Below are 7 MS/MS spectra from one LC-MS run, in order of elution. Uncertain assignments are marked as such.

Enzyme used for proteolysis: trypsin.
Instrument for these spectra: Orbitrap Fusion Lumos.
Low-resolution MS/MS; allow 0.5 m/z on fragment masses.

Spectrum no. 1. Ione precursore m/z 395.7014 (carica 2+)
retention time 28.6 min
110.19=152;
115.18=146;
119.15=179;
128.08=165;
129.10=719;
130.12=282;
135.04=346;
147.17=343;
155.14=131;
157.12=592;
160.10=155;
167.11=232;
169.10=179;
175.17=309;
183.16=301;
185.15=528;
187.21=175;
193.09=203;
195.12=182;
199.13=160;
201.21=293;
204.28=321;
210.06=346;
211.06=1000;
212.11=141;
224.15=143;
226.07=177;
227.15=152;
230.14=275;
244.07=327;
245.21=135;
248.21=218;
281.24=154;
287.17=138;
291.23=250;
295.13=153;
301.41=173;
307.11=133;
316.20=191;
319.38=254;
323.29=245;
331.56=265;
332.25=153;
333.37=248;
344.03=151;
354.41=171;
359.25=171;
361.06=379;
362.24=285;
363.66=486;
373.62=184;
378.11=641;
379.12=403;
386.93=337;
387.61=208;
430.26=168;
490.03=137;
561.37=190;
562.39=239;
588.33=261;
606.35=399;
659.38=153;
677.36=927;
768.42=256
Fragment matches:
129.10,y1-H2O
147.17,y1
157.12,a2
167.11,b2-H2O
185.15,b2
204.28,y2
291.23,y3
362.24,y4
386.93,precursor-H2O++
588.33,y6-H2O
606.35,y6
659.38,y7-H2O
677.36,y7
First choice: LAEDASGK (very strong)

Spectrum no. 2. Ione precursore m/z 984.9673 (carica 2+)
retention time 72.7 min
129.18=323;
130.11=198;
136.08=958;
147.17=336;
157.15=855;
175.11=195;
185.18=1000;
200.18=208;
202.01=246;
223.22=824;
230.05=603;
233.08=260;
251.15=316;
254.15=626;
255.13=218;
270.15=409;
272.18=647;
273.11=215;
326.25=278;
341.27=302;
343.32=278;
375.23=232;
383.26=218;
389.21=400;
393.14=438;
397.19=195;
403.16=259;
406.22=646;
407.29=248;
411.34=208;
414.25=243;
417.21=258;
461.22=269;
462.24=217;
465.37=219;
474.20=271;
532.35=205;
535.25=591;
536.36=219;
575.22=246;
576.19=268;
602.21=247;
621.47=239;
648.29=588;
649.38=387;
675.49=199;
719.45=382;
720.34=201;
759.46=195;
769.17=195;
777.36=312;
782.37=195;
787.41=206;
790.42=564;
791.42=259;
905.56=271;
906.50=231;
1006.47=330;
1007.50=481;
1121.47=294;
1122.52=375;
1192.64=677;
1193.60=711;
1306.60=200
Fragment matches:
129.18,y1-H2O
136.08,imm Y
147.17,y1
157.15,a2
185.18,b2
254.15,b3-H2O
272.18,b3
389.21,y3-NH3
406.22,y3
417.21,b4-H2O
532.35,b5-NH3
535.25,y4
536.36,y4 13C
648.29,y5
719.45,y6
720.34,y6 13C
759.46,b7-NH3
790.42,y7
791.42,y7 13C
905.56,y8
1006.47,y9
1121.47,y10
1192.64,y11
First choice: ALSYNNIADTDAALEC[Carbamidomethyl]VK isolated at M+1 (strong)

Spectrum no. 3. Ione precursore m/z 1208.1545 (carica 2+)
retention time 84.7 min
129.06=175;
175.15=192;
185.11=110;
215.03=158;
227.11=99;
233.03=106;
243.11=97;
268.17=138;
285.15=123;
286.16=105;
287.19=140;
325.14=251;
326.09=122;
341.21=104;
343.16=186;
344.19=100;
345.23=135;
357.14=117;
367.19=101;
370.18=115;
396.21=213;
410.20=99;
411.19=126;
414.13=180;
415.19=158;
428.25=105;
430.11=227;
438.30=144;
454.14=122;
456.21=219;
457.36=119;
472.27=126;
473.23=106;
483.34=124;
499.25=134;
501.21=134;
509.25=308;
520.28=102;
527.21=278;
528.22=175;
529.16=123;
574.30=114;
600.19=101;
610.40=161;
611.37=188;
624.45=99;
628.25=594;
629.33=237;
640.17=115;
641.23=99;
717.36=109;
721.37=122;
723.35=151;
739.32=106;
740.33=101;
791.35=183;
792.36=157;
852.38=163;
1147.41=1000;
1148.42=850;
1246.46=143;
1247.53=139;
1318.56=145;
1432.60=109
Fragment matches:
129.06,b2
175.15,y1
325.14,b4-H2O
343.16,b4
428.25,a5
430.11,y4
438.30,b5-H2O
456.21,b5
499.25,a6
509.25,b6-H2O
527.21,b6
628.25,y6
629.33,y6 13C
723.35,b8-H2O
791.35,y7
852.38,b9-H2O
1147.41,y11
1148.42,y11 13C
1246.46,y12
1247.53,y12 13C
First choice: AGITLALTELNAVPTSAYPTPASR isolated at M+1 (strong)

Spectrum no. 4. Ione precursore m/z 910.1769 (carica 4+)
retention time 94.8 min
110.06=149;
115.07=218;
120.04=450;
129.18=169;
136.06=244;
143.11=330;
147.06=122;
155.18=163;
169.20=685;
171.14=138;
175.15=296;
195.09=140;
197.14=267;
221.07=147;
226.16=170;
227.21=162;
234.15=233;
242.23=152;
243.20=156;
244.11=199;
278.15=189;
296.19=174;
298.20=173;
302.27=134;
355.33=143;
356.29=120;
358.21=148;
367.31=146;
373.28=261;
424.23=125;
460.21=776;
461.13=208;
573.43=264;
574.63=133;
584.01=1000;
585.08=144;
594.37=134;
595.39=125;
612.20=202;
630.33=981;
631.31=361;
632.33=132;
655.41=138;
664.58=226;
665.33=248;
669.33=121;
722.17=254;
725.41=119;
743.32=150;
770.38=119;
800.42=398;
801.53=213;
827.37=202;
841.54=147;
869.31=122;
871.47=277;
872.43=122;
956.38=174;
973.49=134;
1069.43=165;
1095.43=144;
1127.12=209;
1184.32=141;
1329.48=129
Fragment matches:
110.06,imm H
120.04,imm F
136.06,imm Y
175.15,y1
460.21,y4
461.13,y4 13C
573.43,y5
574.63,y5 13C
584.01,y12++
630.33,y6
631.31,y6 13C
725.41,y7-H2O
743.32,y7
800.42,y8
801.53,y8 13C
871.47,y9
872.43,y9 13C
1069.43,y11
First choice: EAGDDEAMFYDEDYVTALEHGLPPTAGLGIGIDR (strong)

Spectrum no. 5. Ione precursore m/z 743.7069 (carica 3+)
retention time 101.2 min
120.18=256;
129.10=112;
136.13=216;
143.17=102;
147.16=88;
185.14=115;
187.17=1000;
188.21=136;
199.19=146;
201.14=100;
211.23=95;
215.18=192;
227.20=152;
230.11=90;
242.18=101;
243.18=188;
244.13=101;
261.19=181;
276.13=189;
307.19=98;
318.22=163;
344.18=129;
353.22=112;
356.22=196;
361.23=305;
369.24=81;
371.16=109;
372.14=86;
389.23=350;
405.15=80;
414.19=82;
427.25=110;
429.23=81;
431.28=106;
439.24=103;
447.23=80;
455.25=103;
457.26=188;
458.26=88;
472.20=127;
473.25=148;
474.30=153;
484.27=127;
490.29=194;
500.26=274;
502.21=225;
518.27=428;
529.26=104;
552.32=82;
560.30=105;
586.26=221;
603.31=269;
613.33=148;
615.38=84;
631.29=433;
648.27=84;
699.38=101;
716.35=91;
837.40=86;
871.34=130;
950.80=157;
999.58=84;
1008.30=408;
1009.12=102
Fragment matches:
120.18,imm F
129.10,y1-H2O
136.13,imm Y
147.16,y1
187.17,y3++
242.18,y2-H2O
243.18,y2-NH3
356.22,y3-NH3
431.28,b4
457.26,y4-NH3
474.30,y4
500.26,b5-H2O
518.27,b5
631.29,y11++
First choice: M[Oxidation]DAPSSYISPESFDVLTLIK (very weak)

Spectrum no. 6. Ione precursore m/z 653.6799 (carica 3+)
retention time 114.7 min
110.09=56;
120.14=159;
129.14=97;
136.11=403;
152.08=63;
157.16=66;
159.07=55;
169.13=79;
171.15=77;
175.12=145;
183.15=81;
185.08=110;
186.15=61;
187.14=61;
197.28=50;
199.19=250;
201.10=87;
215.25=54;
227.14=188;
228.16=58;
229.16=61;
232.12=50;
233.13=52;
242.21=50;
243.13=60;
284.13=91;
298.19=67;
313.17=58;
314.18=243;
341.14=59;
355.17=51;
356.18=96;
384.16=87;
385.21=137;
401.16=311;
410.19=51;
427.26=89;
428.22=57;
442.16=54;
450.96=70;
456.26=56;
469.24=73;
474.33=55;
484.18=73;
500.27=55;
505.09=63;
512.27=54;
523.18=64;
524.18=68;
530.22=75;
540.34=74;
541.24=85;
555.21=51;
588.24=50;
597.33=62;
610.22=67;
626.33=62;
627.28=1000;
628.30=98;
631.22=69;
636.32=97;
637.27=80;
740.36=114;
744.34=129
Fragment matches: nothing assigned
First choice: unassigned

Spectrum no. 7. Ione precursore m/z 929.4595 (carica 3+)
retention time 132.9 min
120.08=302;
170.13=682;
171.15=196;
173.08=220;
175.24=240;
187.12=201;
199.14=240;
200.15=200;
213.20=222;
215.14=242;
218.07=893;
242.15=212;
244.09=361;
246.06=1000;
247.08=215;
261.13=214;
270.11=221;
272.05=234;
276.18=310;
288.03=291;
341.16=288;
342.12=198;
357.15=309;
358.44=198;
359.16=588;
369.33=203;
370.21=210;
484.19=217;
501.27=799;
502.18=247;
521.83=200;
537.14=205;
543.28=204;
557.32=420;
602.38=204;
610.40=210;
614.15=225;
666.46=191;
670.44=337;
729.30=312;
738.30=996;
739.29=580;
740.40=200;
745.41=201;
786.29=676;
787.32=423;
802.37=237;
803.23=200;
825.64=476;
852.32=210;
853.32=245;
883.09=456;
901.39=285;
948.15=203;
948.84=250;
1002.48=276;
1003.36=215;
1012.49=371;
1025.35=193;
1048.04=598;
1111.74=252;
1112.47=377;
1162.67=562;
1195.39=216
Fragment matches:
175.24,y1
215.14,y2-NH3
272.05,a2
369.33,y3
484.19,y8++
610.40,y10++
1002.48,y18-H2O++
First choice: WLVRLPDAVAVSMEDHINPNC[Carbamidomethyl]HGR (weak)